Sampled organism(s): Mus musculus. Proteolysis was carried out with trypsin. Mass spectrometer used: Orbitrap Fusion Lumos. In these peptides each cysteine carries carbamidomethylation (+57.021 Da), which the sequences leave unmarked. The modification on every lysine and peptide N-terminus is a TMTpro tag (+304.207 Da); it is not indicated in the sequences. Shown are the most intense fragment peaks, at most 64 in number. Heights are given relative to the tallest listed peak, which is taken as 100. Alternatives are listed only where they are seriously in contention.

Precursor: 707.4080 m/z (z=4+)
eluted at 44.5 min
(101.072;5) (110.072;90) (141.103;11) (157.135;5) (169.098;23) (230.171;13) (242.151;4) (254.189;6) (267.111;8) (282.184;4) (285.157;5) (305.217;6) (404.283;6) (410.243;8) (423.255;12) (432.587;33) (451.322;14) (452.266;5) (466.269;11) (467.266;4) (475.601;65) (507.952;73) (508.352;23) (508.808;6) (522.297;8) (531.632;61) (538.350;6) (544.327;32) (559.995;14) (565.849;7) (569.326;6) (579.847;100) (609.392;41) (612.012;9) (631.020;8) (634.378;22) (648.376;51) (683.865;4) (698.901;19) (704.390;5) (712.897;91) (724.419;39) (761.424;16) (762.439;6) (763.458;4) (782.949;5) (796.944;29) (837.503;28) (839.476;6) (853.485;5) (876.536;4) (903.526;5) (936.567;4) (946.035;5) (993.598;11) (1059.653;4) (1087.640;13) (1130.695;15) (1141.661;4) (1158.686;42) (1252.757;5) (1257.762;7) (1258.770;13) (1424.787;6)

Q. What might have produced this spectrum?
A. RLEAELAAHEPAIQGVLDTGK [0.99]

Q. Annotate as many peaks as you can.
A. 101.072 is immonium Q | 110.072 is immonium H | 141.103 is internal-PA-CO | 169.098 is internal-PA | 242.151 is internal-IQ | 267.111 is internal-HE | 282.184 is internal-PAI | 285.157 is internal-QGV | 305.217 is tag ion | 410.243 is internal-PAIQ | 432.587 is b9(3+) | 451.322 is y1 | 452.266 is b5(2+) | 467.266 is internal-PAIQG | 475.601 is b10(3+) | 507.952 is b11(3+) | 508.808 is b6(2+) | 531.632 is b12(3+) | 544.327 is b7(2+) | 569.326 is b13(3+) | 579.847 is b8(2+) | 609.392 is y3 | 612.012 is b14(3+) | 631.020 is b15(3+) | 648.376 is b9(2+) | 704.390 is b10-NH3(2+) | 712.897 is b10(2+) | 724.419 is y4 | 761.424 is b11(2+) | 796.944 is b12(2+) | 837.503 is y5 | 853.485 is b13(2+) | 903.526 is b5 | 936.567 is y6 | 993.598 is y7 | 1059.653 is a7 | 1087.640 is b7 | 1130.695 is a8 | 1141.661 is b8-NH3 | 1158.686 is b8 | 1424.787 is b10

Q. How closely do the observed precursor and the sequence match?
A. A theoretical m/z of 707.4047 puts the error at +4.7 ppm.

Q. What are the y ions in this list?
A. y1, y3, y4, y5, y6 and y7.

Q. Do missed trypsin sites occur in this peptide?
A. 1 (after R1).

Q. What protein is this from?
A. Spectrin alpha chain, non-erythrocytic 1 (Sptan1, P16546), residues 1808 to 1828.